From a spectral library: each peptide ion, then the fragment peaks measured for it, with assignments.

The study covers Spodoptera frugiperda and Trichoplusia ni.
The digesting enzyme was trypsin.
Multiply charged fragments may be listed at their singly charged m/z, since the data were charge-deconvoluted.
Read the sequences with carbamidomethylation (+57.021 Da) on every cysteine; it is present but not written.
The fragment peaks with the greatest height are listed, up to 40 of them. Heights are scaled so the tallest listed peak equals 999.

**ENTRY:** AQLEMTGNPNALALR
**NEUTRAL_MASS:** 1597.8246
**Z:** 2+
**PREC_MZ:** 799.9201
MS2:
110.0717 165 | 120.0810 129 | 129.0663 63
129.1024 160 | 130.0863 92 | 136.0758 157
143.1180 79 | 147.1130 133 | 158.0923 64 = y1-NH3
171.1127 85 | 175.1192 392 = y1 | 183.0766 310 = b2-NH3
183.1492 73 | 197.1284 61 | 200.1031 999 = b2
202.0820 60 | 212.1028 62 = internal NP | 215.1392 108 = internal LE-CO
242.1504 108 = internal QL | 243.1338 217 = internal LE | 288.2024 90 = y2
299.1718 127 = internal NAL | 313.1873 223 = b3 | 359.2404 119 = y3
442.2295 89 = b4 | 517.3125 60 | 532.2833 70
572.2875 63 | 616.3798 59 | 754.4583 749 = y7
817.4111 60 | 826.5198 55 | 868.5023 152 = y8
883.5350 135 | 925.5225 520 = y9 | 1026.5699 646 = y10
1157.6122 630 = y11 | 1168.6428 180 | 1286.6539 468 = y12
1399.7371 260 = y13
Match probability: 99%

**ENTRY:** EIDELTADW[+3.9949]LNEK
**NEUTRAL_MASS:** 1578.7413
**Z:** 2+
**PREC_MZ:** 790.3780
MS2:
110.0717 188 | 120.0811 518 | 129.0661 110
129.1025 263 = y1-H2O | 130.0866 125 = y1-NH3 | 136.0759 577
147.1129 168 = y1 | 175.1192 150 | 187.0716 193 = internal AD
197.1288 437 | 215.1393 999 = a2 | 217.0824 127 = internal DE-CO
225.1236 285 = b2-H2O | 235.1443 84 | 243.1341 165 = b2
245.0771 742 = internal DE | 258.1443 96 = y2-H2O | 306.1096 115 = internal DW[+3.9949]
334.1400 195 | 340.1504 394 = b3-H2O | 358.1608 243 = b3
373.1729 101 = y3-NH3 | 377.1449 87 = internal ADW[+3.9949] | 390.1987 305 = y3
441.1988 108 | 469.1958 118 = b4-H2O | 478.1906 112 = internal TADW[+3.9949]
487.2031 102 = b4 | 503.2857 166 = y4 | 693.3579 211 = y5
775.3769 138 | 808.3838 218 = y6 | 858.4484 122
879.4211 316 = y7 | 894.5045 116 | 922.4466 193
980.4688 524 = y8 | 986.4435 93 | 1093.5525 178 = y9
1337.6239 139 = y11
Match probability: 90%

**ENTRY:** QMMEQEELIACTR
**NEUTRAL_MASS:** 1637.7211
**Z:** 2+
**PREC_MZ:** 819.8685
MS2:
110.0716 201 | 129.1024 390 | 130.0864 232
147.1129 484 | 167.0816 511 | 175.1191 439 = y1
184.1082 556 | 185.0923 218 | 214.1010 329
232.1117 410 = a2 | 240.0981 202 = internal EQ-H2O | 242.0959 450 = b2-H2O
258.1088 263 = internal EQ | 260.1067 386 = b2 | 261.0893 453 = internal ME
279.0796 301 | 289.1866 281 | 319.1607 331
374.1205 350 = b3-NH3 | 391.1465 188 = b3 | 421.1182 271
436.2009 383 = y3 | 507.2356 999 = y4 | 519.2772 298
539.3317 225 | 620.3183 608 = y5 | 733.4031 528 = y6
862.4449 616 = y7 | 914.4971 191 | 978.4906 200
991.4865 714 = y8 | 1061.5277 188 | 1102.5295 190 = y9-NH3
1119.5482 574 = y9 | 1230.5768 192 = y10-H2O | 1248.5919 521 = y10
1358.7040 238 | 1379.6292 767 = y11 | 1422.6995 211
1620.7166 545
Match probability: 99%

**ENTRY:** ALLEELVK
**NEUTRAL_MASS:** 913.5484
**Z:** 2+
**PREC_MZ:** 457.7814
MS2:
110.0716 137 | 120.0811 619 | 129.1024 332 = y1-H2O
130.0865 178 = y1-NH3 | 136.0759 94 | 147.1129 331 = y1
157.1337 999 = a2 | 175.1191 183 | 185.1286 292 = b2
199.1807 105 | 201.1236 52 | 215.1391 130
219.0800 87 | 231.1133 115 | 233.1649 216
243.1341 263 | 246.1814 150 = y2 | 247.0749 112
249.1236 88 | 255.1453 67 | 259.0903 65
260.1970 92 | 294.1815 126 | 325.2117 65
354.1663 59 = internal LEE-H2O | 359.2664 86 = y3 | 371.2302 53
372.1762 436 = internal LEE | 376.1176 149 | 471.2432 53 = internal EELV
485.2595 161 = internal LLEE | 488.3095 117 = y4 | 536.3090 77
599.3395 50 = y5-H2O | 617.3505 224 = y5 | 656.4099 255
730.4351 474 = y6 | 782.3755 73 | 787.4084 58
915.4691 197
Match probability: 99%